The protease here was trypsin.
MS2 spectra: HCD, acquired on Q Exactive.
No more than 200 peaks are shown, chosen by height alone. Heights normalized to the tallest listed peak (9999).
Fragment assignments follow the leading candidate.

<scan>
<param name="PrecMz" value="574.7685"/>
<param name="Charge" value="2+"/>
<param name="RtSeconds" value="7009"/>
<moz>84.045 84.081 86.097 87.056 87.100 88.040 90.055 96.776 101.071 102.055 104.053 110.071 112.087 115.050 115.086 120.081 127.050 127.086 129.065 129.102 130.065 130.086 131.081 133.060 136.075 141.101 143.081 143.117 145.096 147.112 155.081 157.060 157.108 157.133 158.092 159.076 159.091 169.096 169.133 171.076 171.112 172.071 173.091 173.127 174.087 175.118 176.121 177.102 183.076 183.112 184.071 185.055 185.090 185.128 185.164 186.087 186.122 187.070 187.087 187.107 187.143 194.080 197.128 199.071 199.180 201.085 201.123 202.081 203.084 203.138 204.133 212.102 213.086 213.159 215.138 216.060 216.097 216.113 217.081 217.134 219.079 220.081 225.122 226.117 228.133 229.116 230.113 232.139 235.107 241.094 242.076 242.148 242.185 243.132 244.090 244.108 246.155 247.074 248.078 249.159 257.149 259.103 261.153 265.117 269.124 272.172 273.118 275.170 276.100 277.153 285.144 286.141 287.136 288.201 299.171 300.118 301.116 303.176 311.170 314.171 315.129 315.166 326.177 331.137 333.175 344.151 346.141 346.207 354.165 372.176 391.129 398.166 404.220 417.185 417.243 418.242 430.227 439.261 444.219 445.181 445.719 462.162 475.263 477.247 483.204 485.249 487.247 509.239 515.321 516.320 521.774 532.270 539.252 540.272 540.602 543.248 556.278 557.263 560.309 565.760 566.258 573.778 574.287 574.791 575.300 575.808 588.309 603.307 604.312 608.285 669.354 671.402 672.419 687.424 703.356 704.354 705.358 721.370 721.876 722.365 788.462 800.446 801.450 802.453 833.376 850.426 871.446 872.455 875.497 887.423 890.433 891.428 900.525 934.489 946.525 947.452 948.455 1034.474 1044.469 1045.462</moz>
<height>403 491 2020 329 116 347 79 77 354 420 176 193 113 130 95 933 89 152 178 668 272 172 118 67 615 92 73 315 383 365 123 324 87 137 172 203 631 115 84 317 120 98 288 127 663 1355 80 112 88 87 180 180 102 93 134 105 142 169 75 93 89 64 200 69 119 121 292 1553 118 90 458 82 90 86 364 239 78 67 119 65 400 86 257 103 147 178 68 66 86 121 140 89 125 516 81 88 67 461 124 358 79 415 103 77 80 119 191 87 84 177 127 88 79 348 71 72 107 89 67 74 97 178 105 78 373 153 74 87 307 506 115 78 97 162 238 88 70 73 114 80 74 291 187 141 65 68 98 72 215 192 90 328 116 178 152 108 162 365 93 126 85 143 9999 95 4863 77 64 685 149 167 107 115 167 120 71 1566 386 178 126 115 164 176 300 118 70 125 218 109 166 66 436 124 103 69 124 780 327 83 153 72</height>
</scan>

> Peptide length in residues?
Length: 10 residues.

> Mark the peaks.
84.045,E-H2O immonium
86.097,L/I immonium
87.056,a_1
87.100,L/I immonium isotope
88.040,D immonium
102.055,E immonium
112.087,R-NH3 immonium
157.108,y_1-H2O
158.092,y_1-NH3
159.091,W immonium
174.087,a_2
175.118,y_1
176.121,y_1 isotope
184.071,b_2-H2O
185.055,b_2-NH3
202.081,b_2
203.084,b_2 isotope
241.094,b_3-H2O
242.076,b_3-NH3
259.103,b_3
288.201,y_2
331.137,internal SGW
417.185,a_4
417.243,y_3
418.242,y_3 isotope
445.181,b_4
445.719,y_7²⁺
532.270,y_4
565.760,precursor-H2O²⁺
566.258,precursor-H2O²⁺ isotope
603.307,y_5
604.312,y_5 isotope
704.354,y_6
705.358,y_6 isotope
890.433,y_7
891.428,y_7 isotope
947.452,y_8
948.455,y_8 isotope

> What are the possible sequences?
NSGWTADEIR - firm, 99%

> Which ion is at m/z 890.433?
The ion observed at m/z 890.433 is y_7. It represents the last 7 residues (WTADEIR), charge 1+.

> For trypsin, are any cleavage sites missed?
None were missed.